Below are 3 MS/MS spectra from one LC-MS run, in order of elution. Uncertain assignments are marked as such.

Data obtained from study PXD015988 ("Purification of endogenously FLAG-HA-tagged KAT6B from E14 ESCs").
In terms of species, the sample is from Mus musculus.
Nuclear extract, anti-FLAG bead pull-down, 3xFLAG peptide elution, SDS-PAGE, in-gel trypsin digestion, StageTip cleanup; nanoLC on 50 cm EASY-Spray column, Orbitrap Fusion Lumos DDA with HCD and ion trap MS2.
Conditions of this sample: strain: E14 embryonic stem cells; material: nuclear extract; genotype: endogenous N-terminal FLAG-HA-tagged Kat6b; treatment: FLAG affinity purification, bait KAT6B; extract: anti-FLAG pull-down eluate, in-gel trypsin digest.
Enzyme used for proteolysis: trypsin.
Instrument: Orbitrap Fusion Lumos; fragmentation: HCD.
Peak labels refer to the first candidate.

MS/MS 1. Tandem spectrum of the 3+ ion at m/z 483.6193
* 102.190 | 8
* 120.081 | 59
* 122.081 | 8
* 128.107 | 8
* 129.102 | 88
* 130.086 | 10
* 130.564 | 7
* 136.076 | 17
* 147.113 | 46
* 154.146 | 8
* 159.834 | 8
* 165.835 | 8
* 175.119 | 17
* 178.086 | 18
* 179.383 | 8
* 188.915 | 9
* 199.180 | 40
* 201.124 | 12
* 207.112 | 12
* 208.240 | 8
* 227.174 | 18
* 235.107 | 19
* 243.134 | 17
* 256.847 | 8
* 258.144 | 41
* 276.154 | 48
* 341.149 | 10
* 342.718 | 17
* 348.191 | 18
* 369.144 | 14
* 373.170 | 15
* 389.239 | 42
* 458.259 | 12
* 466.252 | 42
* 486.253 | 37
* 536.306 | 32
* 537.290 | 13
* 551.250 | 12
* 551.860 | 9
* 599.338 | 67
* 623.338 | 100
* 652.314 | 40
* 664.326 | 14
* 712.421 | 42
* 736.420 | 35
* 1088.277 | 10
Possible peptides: unassigned

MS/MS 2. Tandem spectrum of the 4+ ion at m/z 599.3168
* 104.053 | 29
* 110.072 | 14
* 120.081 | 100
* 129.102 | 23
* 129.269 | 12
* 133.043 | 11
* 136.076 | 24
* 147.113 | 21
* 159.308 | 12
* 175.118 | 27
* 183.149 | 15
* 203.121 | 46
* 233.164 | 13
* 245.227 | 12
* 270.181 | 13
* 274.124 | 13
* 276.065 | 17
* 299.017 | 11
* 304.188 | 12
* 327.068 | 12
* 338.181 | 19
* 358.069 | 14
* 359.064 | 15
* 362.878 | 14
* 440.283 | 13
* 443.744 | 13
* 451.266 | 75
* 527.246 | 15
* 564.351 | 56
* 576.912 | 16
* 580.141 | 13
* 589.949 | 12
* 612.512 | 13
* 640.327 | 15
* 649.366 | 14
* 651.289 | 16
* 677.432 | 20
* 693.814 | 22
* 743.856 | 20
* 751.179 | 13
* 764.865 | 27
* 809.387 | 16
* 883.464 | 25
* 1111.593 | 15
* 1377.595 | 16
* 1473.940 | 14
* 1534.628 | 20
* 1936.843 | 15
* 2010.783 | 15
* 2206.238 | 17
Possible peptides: unassigned

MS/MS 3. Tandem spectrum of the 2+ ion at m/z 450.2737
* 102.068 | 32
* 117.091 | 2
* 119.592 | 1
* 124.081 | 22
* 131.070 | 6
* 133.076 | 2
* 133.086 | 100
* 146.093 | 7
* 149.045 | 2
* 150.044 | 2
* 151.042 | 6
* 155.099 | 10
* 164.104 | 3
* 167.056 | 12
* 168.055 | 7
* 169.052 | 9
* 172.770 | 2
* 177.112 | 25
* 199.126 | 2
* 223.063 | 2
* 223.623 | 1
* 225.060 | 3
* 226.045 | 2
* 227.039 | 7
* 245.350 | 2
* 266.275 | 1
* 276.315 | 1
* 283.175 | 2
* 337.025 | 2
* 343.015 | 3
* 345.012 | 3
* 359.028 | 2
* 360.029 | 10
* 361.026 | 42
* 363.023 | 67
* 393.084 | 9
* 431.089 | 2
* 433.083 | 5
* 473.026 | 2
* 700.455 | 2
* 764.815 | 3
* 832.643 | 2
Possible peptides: unidentified